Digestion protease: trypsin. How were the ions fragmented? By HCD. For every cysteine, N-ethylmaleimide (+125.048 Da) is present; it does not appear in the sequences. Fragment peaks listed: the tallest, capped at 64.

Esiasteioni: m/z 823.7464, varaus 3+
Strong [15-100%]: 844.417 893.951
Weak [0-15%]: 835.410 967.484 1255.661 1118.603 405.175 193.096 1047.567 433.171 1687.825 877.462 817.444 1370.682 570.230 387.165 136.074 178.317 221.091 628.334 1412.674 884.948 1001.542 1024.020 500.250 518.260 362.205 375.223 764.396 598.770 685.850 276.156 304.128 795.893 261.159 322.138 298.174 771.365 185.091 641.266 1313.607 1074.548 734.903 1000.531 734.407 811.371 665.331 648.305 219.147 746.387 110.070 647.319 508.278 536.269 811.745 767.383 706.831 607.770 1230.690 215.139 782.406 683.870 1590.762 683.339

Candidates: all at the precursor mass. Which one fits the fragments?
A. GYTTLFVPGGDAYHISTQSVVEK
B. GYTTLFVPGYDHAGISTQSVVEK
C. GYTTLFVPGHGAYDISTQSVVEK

Answer B: GYTTLFVPGYDHAGISTQSVVEK. Totals of matched b and y ions: 17 for A, 23 for B and 17 for C.

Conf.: secure
What each peak is: y2 = 276.156, y3 = 375.223, y8 = 877.462, y10 = 1047.567, y11 = 1118.603, y12 = 1255.661, y12 2+ = 628.334, y13 = 1370.682, y13 2+ = 685.850, y14 2+ = 767.383, y15 = 1590.762, y15 2+ = 795.893, y16 = 1687.825, y16 2+ = 844.417, y17 2+ = 893.951, y18 2+ = 967.484, y19 2+ = 1024.020, y20 2+ = 1074.548, b2 = 221.091, b3 = 322.138, b5 = 536.269, b6 = 683.339, b7 = 782.406, y16-H2O 2+ = 835.410, y17-H2O 2+ = 884.948, b3-H2O = 304.128, b4-H2O = 405.175, b5-H2O = 518.260, b6-H2O = 665.331, b7-H2O = 764.396, a2 = 193.096, a5 = 508.278, internal TL = 215.139, internal LF = 261.159, internal TLF = 362.205, internal PGYD = 433.171, internal PGYDH = 570.230, internal PGYDHA = 641.266, imm H = 110.070, imm Y = 136.074